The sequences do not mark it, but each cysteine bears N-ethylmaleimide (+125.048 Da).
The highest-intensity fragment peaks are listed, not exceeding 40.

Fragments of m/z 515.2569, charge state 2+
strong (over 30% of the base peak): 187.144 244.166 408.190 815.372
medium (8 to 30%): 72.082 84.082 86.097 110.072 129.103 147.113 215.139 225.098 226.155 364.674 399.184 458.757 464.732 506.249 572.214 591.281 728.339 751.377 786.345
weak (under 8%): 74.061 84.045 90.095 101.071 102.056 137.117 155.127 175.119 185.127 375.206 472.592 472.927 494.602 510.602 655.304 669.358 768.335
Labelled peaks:
- 147.113: y1 +K
- 244.166: y2 +P
- 375.206: y3 +M
- 591.281: y5 +SQ(deam)
- 728.339: y6 +H
- 364.674: y6++
- 815.372: y7 +S
- 408.190: y7++
- 464.732: y8++ +L
- 215.139: b2 +TL
- 655.304: b6
- 786.345: b7 +M
- 129.103: y1-H2O
- 226.155: y2-H2O
- 399.184: y7-H2O++
- 768.335: b7-H2O
- 74.061: a1
- 187.144: a2
- 506.249: prec-H2O++
- 225.098: int. SH
- 84.082: imm(K-NH3)
- 86.097: imm(L/I)
- 110.072: imm(H)
Assignment: TLSHSQ(deam)MPK 0.98
Modifications: deamidation on Q6; Molecular formula: C43H72N12O15S; Calculated monoisotopic mass: 1028.4961 Da; Mass error: +3.1 ppm; Matched intensity: 79%; Backbone bonds with an ion: 7 of 8; Neutral mass: 1028.499 Da

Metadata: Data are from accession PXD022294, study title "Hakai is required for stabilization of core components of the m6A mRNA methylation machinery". Organism: Drosophila melanogaster. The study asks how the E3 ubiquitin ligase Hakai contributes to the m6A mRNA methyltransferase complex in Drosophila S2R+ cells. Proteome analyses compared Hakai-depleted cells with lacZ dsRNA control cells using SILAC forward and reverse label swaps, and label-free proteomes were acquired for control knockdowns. Experimental condition: strain: S2R+; material: cells; silac mix: Hakai knockdown (heavy) vs lacZ control knockdown (light), forward. Proteolysis was carried out with trypsin. MS2 spectra: HCD, acquired on Q Exactive Plus.